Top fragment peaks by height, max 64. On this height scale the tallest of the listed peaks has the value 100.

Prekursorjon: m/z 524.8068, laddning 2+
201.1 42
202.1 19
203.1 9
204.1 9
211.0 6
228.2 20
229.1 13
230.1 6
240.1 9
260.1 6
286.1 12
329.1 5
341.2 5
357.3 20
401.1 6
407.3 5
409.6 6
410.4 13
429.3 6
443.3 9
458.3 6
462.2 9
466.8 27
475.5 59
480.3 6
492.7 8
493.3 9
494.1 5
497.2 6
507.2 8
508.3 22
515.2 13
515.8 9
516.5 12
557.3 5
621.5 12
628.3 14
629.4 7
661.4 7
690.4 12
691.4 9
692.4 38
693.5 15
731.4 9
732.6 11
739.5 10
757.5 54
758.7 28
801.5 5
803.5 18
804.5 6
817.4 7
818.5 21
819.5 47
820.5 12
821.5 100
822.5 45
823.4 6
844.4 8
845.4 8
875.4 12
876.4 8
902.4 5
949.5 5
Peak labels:
b2	228.2
y2	260.1
a3	329.1
b3	357.3
y3	407.3
b4-18	410.4
y8(2+)	475.5
y4	508.3
precursor-18(2+)	515.8
y5	621.5
y6	692.4
y6 iso1	693.5
y7-18	803.5
y7	821.5
y7 iso1	822.5
b8	902.4
y8	949.5
Top candidate: VKEALTM(+15.99)LK [very strong, 99%]
Modified residues: oxidation on M7 | Calculated monoisotopic mass: 1047.5998 Da | Explained intensity: 41% | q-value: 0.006

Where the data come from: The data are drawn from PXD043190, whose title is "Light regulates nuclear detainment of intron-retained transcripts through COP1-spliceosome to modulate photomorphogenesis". Sample origin: Arabidopsis thaliana. Protein cleavage by trypsin. Instrument and fragmentation method: Orbitrap Fusion, HCD. Fragment tolerance: 0.5 m/z.